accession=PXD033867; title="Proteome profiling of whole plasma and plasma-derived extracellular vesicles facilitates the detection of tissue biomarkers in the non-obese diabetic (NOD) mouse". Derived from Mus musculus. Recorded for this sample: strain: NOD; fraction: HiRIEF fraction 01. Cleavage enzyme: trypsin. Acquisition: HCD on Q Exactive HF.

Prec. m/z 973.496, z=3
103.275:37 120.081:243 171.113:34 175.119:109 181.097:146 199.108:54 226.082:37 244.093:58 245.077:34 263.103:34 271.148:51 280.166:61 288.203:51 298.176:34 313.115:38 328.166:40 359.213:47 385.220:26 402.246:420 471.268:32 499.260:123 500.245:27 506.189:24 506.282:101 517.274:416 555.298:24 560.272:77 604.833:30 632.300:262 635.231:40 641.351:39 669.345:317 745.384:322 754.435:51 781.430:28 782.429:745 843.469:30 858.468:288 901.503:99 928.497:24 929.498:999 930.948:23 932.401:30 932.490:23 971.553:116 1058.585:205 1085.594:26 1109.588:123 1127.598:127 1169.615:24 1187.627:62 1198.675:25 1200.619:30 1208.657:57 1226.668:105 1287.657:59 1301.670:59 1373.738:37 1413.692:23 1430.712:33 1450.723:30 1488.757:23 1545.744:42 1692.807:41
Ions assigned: [(175.119, "y1 +R"), (288.203, "y2 +I"), (402.246, "y3 +N"), (517.274, "y4 +D"), (632.300, "y5 +D"), (745.384, "y6 +L"), (858.468, "y7 +L"), (971.553, "y8 +L"), (1058.585, "y9 +S"), (1187.627, "y10 +E"), (1301.670, "y11 +N"), (1430.712, "y12 +E"), (1545.744, "y13 +D"), (1692.807, "y14 +F"), (359.213, "b1 +(tmt)-E"), (506.282, "b2 +F"), (669.345, "b3 +Y"), (782.429, "b4 +L"), (929.498, "b5 +F"), (1127.598, "b7 +PT"), (1226.668, "b8 +V"), (1373.738, "b9 +F"), (1488.757, "b10 +D"), (385.220, "y3-17"), (499.260, "y4-18"), (500.245, "y4-17"), (1169.615, "y10-18"), (1413.692, "y12-17"), (1109.588, "b7-18"), (1208.657, "b8-18"), (641.351, "a3"), (754.435, "a4"), (901.503, "a5"), (1198.675, "a8"), (171.113, "internal PT-28"), (181.097, "internal PT-18"), (199.108, "internal PT"), (226.082, "internal EN-18"), (244.093, "internal EN"), (245.077, "internal DE"), (263.103, "internal FD"), (280.166, "internal PTV-18"), (298.176, "internal PTV"), (506.189, "internal FDEN"), (560.272, "internal PTVFD"), (120.081, "imm. F")]
Sequences that fit:
- (tmt)-EFYLFPTVFDENESLLLDDNIR (confidence 0.99)
Modifications: a TMT 6/10/11-plex tag on the N-terminus
Molecular formula: C132[13C]4H201N28[15N]O42
Monoisotopic mass: 2917.4588 Da
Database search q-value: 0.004
Protein: Ceruloplasmin (Cp, Q61147)
Observed mass: 2917.466 Da
Residues the ladder does not order: P6-T7